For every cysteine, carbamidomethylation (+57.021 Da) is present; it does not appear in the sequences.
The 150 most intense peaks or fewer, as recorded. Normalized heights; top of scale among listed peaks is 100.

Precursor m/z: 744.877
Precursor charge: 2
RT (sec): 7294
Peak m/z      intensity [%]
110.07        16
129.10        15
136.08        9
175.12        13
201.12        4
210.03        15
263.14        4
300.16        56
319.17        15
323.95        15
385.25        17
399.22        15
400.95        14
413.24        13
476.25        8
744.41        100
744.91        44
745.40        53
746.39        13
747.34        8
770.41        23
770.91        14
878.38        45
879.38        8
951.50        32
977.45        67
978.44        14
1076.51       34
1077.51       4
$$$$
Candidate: LADIVVMQNADGSR [0.99]
PTMs: none; Theoretical neutral mass: 1487.7402 Da; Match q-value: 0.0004
Explained peaks: y1 175.12 | b3 300.16 | y3 319.17 | a4 385.25 | internal ADIV 399.22 | b4 413.24 | y7 747.34 | y8 878.38 | y8 13C 879.38 | y9 977.45 | y9 13C 978.44 | y10 1076.51 | y10 13C 1077.51

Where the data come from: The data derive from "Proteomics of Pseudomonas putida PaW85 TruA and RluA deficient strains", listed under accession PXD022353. Species of origin: Pseudomonas putida KT2440. Sample conditions: strain: PaW85 (KT2440 isogenic); material: whole cells; genotype: truA deletion; medium: M9 glucose + casamino acids; time: mid-log phase. The enzyme used for digestion was trypsin. The peptides were measured on LTQ Orbitrap XL.